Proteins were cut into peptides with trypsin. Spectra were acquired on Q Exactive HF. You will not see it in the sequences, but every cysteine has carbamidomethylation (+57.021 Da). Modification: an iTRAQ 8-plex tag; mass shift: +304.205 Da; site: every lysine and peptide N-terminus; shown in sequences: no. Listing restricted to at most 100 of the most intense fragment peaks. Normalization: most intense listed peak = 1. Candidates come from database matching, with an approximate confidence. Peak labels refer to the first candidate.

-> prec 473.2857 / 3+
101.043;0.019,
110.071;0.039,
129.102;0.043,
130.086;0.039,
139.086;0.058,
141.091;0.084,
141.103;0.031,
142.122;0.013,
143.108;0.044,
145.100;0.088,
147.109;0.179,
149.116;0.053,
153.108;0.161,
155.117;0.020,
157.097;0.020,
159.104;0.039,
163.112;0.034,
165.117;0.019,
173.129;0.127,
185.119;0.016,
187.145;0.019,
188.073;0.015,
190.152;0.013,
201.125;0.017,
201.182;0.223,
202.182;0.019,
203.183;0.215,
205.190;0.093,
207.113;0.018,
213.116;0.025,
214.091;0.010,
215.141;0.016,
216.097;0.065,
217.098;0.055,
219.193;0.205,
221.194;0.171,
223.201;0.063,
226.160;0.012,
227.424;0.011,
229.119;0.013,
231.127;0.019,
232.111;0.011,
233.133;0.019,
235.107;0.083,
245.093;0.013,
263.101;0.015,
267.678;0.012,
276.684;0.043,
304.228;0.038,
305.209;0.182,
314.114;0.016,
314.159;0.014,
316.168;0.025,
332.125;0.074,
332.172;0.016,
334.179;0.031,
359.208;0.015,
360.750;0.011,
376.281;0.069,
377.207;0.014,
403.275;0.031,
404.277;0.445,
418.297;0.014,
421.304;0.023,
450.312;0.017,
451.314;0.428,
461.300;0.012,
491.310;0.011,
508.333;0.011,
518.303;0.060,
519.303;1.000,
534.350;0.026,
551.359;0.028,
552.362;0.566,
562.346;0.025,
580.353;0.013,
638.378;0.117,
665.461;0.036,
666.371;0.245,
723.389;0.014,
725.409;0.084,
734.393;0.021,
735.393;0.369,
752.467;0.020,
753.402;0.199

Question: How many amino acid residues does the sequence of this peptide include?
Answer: A total of 7 residues.

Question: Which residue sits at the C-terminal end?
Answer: Residue: lysine (K).

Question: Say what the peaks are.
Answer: 451.314 = y1 +K; 226.160 = y1^2+; 552.362 = y2 +T; 276.684 = y2^2+; 404.277 = b1 +V; 519.303 = b2 +D; 666.371 = b3 +F; 753.402 = b4 +S; 534.350 = y2-H2O; 267.678 = y2-H2O^2+; 735.393 = b4-H2O; 376.281 = a1; 491.310 = a2; 638.378 = a3; 725.409 = a4; 235.107 = int(FS); 263.101 = int(DF); 305.209 = tag ion

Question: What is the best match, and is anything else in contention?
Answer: VDFSITK 0.99